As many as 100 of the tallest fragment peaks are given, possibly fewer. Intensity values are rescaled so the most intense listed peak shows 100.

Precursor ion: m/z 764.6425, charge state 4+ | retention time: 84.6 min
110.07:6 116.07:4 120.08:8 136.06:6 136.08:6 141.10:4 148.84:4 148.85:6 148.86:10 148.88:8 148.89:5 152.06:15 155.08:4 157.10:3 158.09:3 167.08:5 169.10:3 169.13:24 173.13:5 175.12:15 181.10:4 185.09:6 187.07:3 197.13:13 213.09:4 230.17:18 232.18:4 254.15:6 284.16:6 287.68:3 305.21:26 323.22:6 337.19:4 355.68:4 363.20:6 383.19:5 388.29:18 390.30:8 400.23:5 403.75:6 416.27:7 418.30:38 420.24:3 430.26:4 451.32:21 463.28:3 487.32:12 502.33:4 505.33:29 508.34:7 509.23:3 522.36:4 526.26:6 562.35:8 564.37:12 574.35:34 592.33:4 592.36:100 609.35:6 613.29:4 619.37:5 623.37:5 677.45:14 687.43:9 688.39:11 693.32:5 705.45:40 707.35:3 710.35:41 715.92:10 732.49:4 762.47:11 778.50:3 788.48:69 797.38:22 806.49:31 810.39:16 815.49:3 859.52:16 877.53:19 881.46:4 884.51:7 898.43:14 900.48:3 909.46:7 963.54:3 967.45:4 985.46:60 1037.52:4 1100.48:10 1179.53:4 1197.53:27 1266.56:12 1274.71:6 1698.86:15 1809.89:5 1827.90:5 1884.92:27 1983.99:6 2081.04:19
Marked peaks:
175.12,y1 +R
363.20,y3 +ST
526.26,y4 +Y
613.29,y5 +S
710.35,y6 +P
355.68,y6++
797.38,y7 +S
898.43,y8 +T
985.46,y9 +S
1100.48,y10 +D
1197.53,y11 +P
418.30,b1 +[TMTpro]-L
505.33,b2 +S
592.36,b3 +S
705.45,b4 +L
806.49,b5 +T
877.53,b6 +A
158.09,y1-NH3
509.23,y4-NH3
693.32,y6-NH3
967.45,y9-H2O
1179.53,y11-H2O
1266.56,y12-H3PO4
1698.86,y13-H3PO4
1827.90,y14-H3PO4
1884.92,y15-H3PO4
1983.99,y16-H3PO4
2081.04,y17-H3PO4
487.32,b2-H2O
574.35,b3-H2O
687.43,b4-H2O
788.48,b5-H2O
859.52,b6-H2O
390.30,a1
564.37,a3
677.45,a4
778.50,a5
141.10,int(AP-CO)
157.10,int(VG)
167.08,int(SP-H2O)
169.10,int(AP)
169.13,int(PV-CO)
185.09,int(SP)
187.07,int(GE)
197.13,int(PV)
213.09,int(PD)
254.15,int(PVG)
383.19,int(PVGE)
562.35,int(EK[TMTpro])
619.37,int(GEK[TMTpro])
815.49,int(PVGEK[TMTpro])
136.08,imm(Y)
305.21,intact tag
Putative peptide: [TMTpro]-LSSLTAPVGEK[TMTpro]S[Phospho]PDSTSPSYSTR (99%)
Modified residues: a TMTpro tag on the N-terminus, a TMTpro tag on K11 and phosphorylation on S12; Mass error: +0.0 ppm; Bonds covered: 16 of 22; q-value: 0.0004; From protein: Trafficking protein particle complex subunit 12 (Trappc12, Q8K2L8); Protein positions: 298-320; Species: Mus musculus

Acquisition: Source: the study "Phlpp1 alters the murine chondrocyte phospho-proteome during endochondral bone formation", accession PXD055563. This one is from Mus musculus. Sample conditions: material: chondrocytes; extract: phosphopeptide enriched (Fe-NTA); fraction: 07. Digestion protease: trypsin. The mass spectrometer used for acquisition was Orbitrap Fusion Lumos.